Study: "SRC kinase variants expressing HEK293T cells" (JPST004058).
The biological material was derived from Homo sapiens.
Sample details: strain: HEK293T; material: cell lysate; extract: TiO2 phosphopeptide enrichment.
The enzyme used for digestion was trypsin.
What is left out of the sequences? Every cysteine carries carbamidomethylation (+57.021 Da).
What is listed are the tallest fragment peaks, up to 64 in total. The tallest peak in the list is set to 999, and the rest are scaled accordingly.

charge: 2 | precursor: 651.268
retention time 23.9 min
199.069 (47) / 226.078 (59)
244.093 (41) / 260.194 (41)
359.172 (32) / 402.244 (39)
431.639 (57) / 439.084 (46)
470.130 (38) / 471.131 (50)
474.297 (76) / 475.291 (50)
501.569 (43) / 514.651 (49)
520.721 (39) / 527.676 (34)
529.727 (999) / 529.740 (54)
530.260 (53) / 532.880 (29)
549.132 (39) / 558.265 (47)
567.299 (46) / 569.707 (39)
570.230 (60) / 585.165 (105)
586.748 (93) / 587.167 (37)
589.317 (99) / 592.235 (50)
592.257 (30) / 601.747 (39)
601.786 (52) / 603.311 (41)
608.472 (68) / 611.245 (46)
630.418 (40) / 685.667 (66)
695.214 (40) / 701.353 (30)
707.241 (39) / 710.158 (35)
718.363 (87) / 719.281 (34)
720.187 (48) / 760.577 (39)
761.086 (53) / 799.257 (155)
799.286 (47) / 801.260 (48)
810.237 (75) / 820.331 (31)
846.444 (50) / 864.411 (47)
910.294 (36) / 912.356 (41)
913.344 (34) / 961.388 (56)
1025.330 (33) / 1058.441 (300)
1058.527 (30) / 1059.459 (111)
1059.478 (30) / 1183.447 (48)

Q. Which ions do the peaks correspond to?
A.
529.727 y8²⁺
1058.441 y8
799.257 PY(+79.97)EDVD internal
589.317 y5
586.748 y9²⁺
718.363 y6
474.297 y4
810.237 b6-H2O
226.078 b2-H2O
961.388 y7
244.093 b2
260.194 y2
695.214 b5-H2O
520.721 y8-H2O²⁺
470.130 PY(+79.97)E internal
910.294 b7-NH3
1025.330 b8-NH3

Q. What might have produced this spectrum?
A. ENPY(+79.97)EDVDLK
Probability correct: 99%

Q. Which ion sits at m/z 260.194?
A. m/z 260.194: y2, the last 2 residues (LK), charge 1+.

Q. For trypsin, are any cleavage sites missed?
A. No, none.